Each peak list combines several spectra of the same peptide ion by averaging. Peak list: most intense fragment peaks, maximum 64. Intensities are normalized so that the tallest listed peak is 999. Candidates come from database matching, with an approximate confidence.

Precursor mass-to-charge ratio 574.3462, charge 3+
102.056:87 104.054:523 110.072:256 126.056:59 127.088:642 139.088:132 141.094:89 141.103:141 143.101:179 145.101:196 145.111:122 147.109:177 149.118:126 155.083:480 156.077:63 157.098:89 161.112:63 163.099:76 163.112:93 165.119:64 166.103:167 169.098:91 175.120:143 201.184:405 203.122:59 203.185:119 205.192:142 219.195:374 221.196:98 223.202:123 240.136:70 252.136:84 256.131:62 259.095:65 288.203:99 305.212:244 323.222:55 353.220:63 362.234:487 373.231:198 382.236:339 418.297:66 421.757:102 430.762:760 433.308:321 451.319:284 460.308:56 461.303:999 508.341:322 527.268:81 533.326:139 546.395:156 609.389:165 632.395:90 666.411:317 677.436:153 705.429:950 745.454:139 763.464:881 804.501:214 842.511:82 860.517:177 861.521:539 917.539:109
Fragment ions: 451.319 y1, 508.341 y2, 609.389 y3, 666.411 y4, 763.464 y5, 382.236 y5++, 860.517 y6, 430.762 y6++, 917.539 y7, 362.234 b1, 461.303 b2, 705.429 b4, 804.501 b5, 861.521 b6, 745.454 y5-H2O, 373.231 y5-H2O++, 842.511 y6-H2O, 421.757 y6-H2O++, 433.308 a2, 546.395 a3, 677.436 a4, 127.088 internal-GP-CO, 155.083 internal-GP, 157.098 internal-VG, 252.136 internal-GPP, 256.131 internal-PGT, 104.054 immonium M, 305.212 whole tag
Potential peptides:
#1 [+304.2054]-GVLMVGPPGTGK[+304.2054] (99%)
Modified residues: an iTRAQ 8-plex tag on the N-terminus and an iTRAQ 8-plex tag on K12
Bond coverage: 10 of 11
Order taken from the database: L3-M4

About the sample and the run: Organism(s): Escherichia coli. The data were collected using HCD fragmentation.